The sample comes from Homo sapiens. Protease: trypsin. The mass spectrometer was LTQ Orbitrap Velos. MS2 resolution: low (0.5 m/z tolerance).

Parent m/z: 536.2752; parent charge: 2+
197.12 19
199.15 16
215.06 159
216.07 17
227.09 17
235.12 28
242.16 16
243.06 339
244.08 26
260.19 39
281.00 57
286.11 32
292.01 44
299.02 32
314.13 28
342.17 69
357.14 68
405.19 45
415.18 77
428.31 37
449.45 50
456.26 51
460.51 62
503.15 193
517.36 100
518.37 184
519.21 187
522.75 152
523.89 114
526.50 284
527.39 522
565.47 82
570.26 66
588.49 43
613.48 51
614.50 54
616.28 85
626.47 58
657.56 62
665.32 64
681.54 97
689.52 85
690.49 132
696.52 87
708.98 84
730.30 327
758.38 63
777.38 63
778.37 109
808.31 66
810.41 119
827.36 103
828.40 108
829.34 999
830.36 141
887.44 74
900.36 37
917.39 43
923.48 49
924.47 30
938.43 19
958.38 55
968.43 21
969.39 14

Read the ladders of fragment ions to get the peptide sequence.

A neutral mass of 1070.536 Da follows from the precursor at m/z 536.2752 with charge 2+.

The y ions, taken from the C-terminus, build up from water plus a proton (19.018):
y(n) 286.11: +267.09 = an open gap
y(n) 357.14: +71.03 = A
y(n) 616.28: +259.14 = a gap that may be C(+57.02) + V, or K/Q + M (this step gives no order)
y(n) 730.30: +114.02 = N
y(n) 829.34: +99.04 = V
y(n) 958.38: +129.04 = E
From the final y ion to the whole peptide (MH+): 113.16 = L/I

In the b series, reading runs from the N-terminus and begins at a proton (1.007):
b2 243.06: +242.05 = a gap that may be E + L/I, or K/Q + N (this step gives no order)
b3 342.17: +99.11 = V
b4 456.26: +114.09 = N
b(n) 917.39: +461.13 = an open gap
How far from the last b ion to MH+ minus water? 136.14 = an open gap

Between the cleavages of b 917.39 and y 286.11, by the precursor mass: 130.95 = M

Reading, N- to C-terminus: LEVN{259.14}AM{136.14} (unresolved stretches are given as masses). Read L as L or I.

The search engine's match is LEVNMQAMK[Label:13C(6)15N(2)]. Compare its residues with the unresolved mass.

Gap 259.14 -> MQ (259.099)
Gap 136.14 -> K[Label:13C(6)15N(2)] (136.109)
Whole peptide: calculated 1070.534 Da, measured 1070.536.

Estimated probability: 99%
Peak annotations: 215.06 a2, 243.06 b2, 286.11 y2, 314.13 a3, 342.17 b3, 357.14 y3, 415.18 y7^2+, 456.26 b4, 527.39 precursor-18^2+, 570.26 b5-17, 616.28 y5, 730.30 y6, 758.38 a7, 829.34 y7, 830.36 y7 isotope, 900.36 b8-17, 917.39 b8, 958.38 y8